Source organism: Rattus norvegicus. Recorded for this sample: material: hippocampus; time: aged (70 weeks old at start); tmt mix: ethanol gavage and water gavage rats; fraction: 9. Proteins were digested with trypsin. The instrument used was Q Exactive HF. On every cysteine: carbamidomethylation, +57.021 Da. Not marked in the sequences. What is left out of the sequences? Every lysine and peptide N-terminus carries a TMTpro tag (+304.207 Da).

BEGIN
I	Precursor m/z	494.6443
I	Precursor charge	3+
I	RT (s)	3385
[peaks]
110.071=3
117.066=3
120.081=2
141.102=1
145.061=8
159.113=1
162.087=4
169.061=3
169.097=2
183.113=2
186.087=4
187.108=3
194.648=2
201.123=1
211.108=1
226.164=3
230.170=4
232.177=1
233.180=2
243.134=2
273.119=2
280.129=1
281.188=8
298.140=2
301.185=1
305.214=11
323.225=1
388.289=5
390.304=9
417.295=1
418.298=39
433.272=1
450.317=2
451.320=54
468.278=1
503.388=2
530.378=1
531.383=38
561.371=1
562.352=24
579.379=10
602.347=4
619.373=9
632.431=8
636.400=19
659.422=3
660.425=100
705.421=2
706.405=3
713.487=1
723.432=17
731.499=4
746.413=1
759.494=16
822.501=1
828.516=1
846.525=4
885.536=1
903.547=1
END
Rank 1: IIEVSGQK
Probability: 99%
Mods: only the fixed ones; Molecular formula: C54[13C]14H118N12[15N]4O19; Theoretical neutral mass: 1480.9110 Da; From protein: Ras-related protein Rab-14 (Rab14, P61107); Residues: 52-59; Organism: Rattus norvegicus; Residues whose order the peaks leave open: none
Ion assignments: int SG-CO = 117.07 | int SG = 145.06 | int VS-CO = 159.11 | int VS-H2O = 169.10 | int GQ = 186.09 | int VS = 187.11 | y1 2+ = 226.16 | int IE = 243.13 | int SGQ = 273.12 | cleaved tag = 305.21 | a1 = 390.30 | b1 = 418.30 | y1 = 451.32 | a2 = 503.39 | b2 = 531.38 | y2-H2O = 561.37 | y2-NH3 = 562.35 | y2 = 579.38 | y3-NH3 = 619.37 | a3 = 632.43 | y3 = 636.40 | b3 = 660.43 | y4-H2O = 705.42 | y4-NH3 = 706.41 | y4 = 723.43 | a4 = 731.50 | b4 = 759.49 | y5 = 822.50 | b5-H2O = 828.52 | b5 = 846.53 | b6-H2O = 885.54 | b6 = 903.55